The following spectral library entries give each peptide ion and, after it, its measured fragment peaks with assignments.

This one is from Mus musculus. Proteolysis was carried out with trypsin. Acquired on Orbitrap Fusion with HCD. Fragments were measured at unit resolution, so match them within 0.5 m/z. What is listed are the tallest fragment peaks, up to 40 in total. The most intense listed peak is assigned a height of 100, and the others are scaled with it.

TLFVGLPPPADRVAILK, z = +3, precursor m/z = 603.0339
120.20 5 immonium F
129.10 7 y1-H2O
136.07 8
147.11 5 y1
159.03 6
187.18 36 a2
215.18 22 b2
216.12 4
219.16 9
227.08 5
247.13 6
304.19 12
362.21 10 b3
389.25 5
491.99 7 y9²⁺
530.87 6
532.03 4
540.52 26 y10²⁺
541.41 4
589.09 100 y11²⁺
589.98 20
612.43 9
626.41 5
674.02 14 y13²⁺
680.17 5
694.03 9
723.65 11 y14²⁺
781.25 5
797.13 4 y15²⁺
798.34 8
799.42 4
824.06 4
982.63 10 y9
983.70 6 y9 13C
984.61 4
1079.66 13 y10
1080.67 7 y10 13C
1176.70 15 y11
1177.68 10 y11 13C
1178.79 4
P(correct): 0.99

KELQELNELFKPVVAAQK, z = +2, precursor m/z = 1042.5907
129.17 43 y1-H2O
138.08 32
175.16 20
204.12 35
258.12 22 b2
346.21 21 y3
417.29 38 y4
418.18 20
516.32 20 y5
563.38 27
628.32 20 b5
655.35 29
712.49 65 y7
713.47 23
748.32 52
748.98 63
840.61 29 y8
857.67 23 y15²⁺
913.94 38 y16²⁺
914.75 37
969.73 45 b17²⁺ or y17-H2O²⁺
978.53 25 y17²⁺
984.51 38 b8
987.65 29 y9
1020.48 89
1033.96 93 precursor-H2O²⁺
1034.63 29
1097.60 31 b9
1100.77 31 y10
1130.36 27
1131.31 21
1150.91 21
1229.73 23 y11
1235.05 31
1235.91 100
1236.87 61
1244.62 39 b10
1271.87 23
1343.83 26 y12
1372.79 25 b11
P(correct): 0.99

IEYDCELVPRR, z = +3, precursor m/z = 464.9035
120.23 3
129.16 7
130.18 4
136.14 18 immonium Y
147.11 11
175.15 14 y1
205.14 5
215.12 31 a2
216.19 5
243.19 13 b2
260.19 10
265.10 5
318.24 3
320.87 7 y5²⁺
348.12 3
360.95 3
385.40 3 y6²⁺
390.20 3
411.28 10 y3-NH3
428.32 14 y3
436.90 46 y7²⁺
494.50 20 y8²⁺
510.40 4 y4-NH3
511.24 4
527.32 4 y4
541.20 4
576.03 100 y9²⁺
576.88 12
623.42 6 y5-NH3
624.31 4 b5
631.53 19 y10-H2O²⁺
640.30 30 y10²⁺
640.95 48
687.42 3
700.50 7
816.52 4
817.47 2
855.45 3 y7-NH3
970.52 3 y8-NH3
971.50 2 y8-NH3 13C
P(correct): 0.99

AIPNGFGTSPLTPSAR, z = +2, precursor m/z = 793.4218
129.17 14
136.11 7
147.14 8
157.09 10 a2 or y1-H2O
175.11 6 y1
212.13 17
244.15 6
269.15 12
371.19 7
388.19 9
416.22 8
430.28 28 y4
457.18 6
531.28 9 y5
556.37 7
643.33 7
644.35 7
683.61 8
684.44 6
692.66 32 y14-H2O²⁺
701.60 100 y14²⁺
741.47 43 y7
784.60 19 precursor-H2O²⁺
788.86 14
828.49 26 y8
829.46 10 y8 13C
929.53 13 y9
968.69 6 y10-H2O
972.56 6
986.58 38 y10
987.56 15 y10 13C
1008.08 6
1042.54 7
1133.65 11 y11
1134.62 6 y11 13C
1190.65 19 y12
1191.67 11 y12 13C
1304.69 8 y13
1401.79 9 y14
1402.76 6 y14 13C
P(correct): 0.99

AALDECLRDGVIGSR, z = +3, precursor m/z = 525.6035
129.11 23
136.04 20
143.06 15 b2
175.08 25 y1
185.10 15
187.11 18
201.14 15
215.13 8
217.11 28
229.10 7
245.15 10 y2-NH3
262.09 7 y2
319.23 6 y3
320.29 6
422.20 26
427.89 11 b8-H2O²⁺
441.24 10
475.40 10
485.32 18 b9-H2O²⁺
486.42 16
538.54 18 y10²⁺
541.89 9
557.32 13
562.98 13
602.99 38 y11²⁺
623.73 21
657.36 13 b13²⁺
660.51 100 y12²⁺
661.34 20
662.36 14
711.41 11
717.11 72 y13²⁺
718.05 14
752.59 28 y14²⁺
771.33 16
772.34 19
836.54 10
869.50 7
887.47 9
984.50 7
P(correct): 0.99